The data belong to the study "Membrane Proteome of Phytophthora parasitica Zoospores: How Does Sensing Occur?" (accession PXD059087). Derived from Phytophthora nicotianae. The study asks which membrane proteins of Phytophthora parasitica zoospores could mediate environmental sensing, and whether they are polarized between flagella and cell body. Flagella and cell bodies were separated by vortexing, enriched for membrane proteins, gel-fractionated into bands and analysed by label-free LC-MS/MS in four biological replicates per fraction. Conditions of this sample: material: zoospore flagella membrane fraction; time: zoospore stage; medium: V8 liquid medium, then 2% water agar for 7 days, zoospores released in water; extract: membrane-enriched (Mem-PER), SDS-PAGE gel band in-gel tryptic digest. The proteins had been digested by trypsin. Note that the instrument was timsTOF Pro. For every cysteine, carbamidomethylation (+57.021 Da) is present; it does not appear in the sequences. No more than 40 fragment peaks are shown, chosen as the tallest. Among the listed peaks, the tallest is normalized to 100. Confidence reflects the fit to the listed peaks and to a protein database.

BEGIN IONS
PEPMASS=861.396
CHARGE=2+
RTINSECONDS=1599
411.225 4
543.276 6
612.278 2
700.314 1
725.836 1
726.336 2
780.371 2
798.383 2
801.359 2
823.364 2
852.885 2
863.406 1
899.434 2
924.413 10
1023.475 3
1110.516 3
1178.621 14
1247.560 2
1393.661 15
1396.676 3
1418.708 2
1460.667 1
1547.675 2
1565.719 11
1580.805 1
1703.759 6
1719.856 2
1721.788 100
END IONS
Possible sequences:
* GVN(deam)GPWSVTCNSSDLK: fairly high
Theoretical neutral mass: 1720.7727 Da | Explained intensity: 77% | Bonds covered: 7 of 15 | Source protein: Small cysteine rich protein (AM587_10017164, W2N7I4) | Position in protein: 79-94
Peak labels: 823.364 is y7+, 924.413 is y8+, 1023.475 is y9+, 1110.516 is y10+, 1393.661 is y12+, 725.836 is y13++, 1565.719 is y14+, 612.278 is b6+, 798.383 is b8+, 899.434 is b9+, 1547.675 is y14-H2O+, 780.371 is b8-H2O+, 852.885 is parent-NH3++, 1721.788 is parent+